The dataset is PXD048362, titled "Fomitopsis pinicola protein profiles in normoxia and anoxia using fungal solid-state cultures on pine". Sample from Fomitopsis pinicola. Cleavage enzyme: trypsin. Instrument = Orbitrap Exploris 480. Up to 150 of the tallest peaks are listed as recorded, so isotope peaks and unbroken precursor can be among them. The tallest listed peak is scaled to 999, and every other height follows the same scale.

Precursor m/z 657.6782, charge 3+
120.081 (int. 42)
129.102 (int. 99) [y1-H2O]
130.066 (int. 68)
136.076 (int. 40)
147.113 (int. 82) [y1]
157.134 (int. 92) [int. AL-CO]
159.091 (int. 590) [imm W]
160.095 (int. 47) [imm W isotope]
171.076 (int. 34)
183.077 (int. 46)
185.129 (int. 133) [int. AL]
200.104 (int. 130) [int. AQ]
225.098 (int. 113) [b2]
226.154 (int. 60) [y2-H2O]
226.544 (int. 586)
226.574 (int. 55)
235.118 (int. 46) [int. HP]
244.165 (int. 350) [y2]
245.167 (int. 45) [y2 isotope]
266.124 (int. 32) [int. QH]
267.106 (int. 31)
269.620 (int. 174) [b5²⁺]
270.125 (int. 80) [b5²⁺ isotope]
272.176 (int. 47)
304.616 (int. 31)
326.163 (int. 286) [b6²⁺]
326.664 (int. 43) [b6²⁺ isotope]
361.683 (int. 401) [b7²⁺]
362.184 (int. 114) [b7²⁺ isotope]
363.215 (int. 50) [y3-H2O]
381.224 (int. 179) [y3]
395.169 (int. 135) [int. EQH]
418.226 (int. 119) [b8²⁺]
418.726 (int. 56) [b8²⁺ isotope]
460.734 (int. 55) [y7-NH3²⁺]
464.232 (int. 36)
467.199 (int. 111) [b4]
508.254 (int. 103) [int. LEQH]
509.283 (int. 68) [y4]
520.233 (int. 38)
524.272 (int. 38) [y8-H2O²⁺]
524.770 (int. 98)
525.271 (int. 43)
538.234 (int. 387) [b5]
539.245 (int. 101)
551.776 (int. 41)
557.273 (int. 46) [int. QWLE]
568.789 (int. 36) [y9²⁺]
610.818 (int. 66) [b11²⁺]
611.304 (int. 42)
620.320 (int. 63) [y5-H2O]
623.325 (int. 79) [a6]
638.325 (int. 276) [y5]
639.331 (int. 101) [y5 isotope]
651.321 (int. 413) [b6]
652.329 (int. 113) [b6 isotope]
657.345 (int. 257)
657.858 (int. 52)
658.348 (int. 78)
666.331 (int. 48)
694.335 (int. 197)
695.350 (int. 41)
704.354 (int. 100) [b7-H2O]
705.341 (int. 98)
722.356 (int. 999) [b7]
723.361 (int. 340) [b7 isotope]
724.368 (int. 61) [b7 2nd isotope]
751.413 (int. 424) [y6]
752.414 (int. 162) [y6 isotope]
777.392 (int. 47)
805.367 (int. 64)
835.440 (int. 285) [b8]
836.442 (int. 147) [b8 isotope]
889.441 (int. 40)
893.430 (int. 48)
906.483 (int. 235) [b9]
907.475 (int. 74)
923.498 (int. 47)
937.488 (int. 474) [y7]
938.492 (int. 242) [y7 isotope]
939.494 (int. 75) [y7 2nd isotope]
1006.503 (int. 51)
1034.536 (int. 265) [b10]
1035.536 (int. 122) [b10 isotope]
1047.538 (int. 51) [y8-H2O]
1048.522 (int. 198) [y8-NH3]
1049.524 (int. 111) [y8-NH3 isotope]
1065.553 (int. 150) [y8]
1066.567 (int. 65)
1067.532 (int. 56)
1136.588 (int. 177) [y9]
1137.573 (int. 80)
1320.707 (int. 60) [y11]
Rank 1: HSQNALALAQWLEQHPK
Match confidence: very strong, 99%
Alternative assignments: n/a
Molecular formula: C88H135N27O25; Intensity explained: 79%; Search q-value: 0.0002; From protein: Putative O-acetylhomoserine-lyase (DAEQUDRAFT_693909, A0A165NXJ8); Residues: 302-318; Residues whose order the peaks leave open: H1-S2, Q3-N4